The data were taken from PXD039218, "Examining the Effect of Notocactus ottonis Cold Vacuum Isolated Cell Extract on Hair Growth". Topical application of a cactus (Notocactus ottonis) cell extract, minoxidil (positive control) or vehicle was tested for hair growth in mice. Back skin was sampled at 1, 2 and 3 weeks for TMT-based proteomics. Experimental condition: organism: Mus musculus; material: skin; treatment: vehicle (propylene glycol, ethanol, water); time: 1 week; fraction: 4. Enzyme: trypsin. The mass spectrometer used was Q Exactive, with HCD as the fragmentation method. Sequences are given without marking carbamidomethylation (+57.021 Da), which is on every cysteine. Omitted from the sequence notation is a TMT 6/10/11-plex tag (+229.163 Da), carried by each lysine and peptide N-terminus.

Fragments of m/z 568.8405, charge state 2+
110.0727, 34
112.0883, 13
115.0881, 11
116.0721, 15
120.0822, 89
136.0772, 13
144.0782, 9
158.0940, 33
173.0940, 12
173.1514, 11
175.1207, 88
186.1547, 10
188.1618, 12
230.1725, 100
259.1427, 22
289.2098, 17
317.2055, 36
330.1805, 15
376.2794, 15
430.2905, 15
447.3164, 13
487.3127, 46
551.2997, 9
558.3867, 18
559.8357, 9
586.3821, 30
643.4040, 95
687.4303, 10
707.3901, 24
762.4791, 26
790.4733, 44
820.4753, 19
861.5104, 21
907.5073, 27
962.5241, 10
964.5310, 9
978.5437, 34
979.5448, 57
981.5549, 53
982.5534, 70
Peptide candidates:
1. SLGVGFATR: 99%
Modified residues: only the fixed ones; Elemental formula: C48[13C]4H86N13[15N]O14; Theoretical neutral mass: 1135.6552 Da; Matched intensity: 65%; Backbone bonds with an ion: 8 of 8; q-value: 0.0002; Neutral mass: 1135.666 Da; Residues whose order the peaks leave open: none
Assigned peaks: 230.1725 -> intact tag, 643.4040 -> b5, 120.0822 -> immonium F, 175.1207 -> y1, 487.3127 -> b3, 790.4733 -> b6, 317.2055 -> b1, 158.0940 -> y1-NH3, 586.3821 -> b4, 762.4791 -> a6, 707.3901 -> y7, 259.1427 -> y2-NH3, 861.5104 -> b7, 820.4753 -> y8, 558.3867 -> a4, 289.2098 -> a1, 430.2905 -> b2, 330.1805 -> y3-NH3, 112.0883 -> immonium R-NH3, 173.0940 -> internal AT, 551.2997 -> y5, 559.8357 -> p-H2O++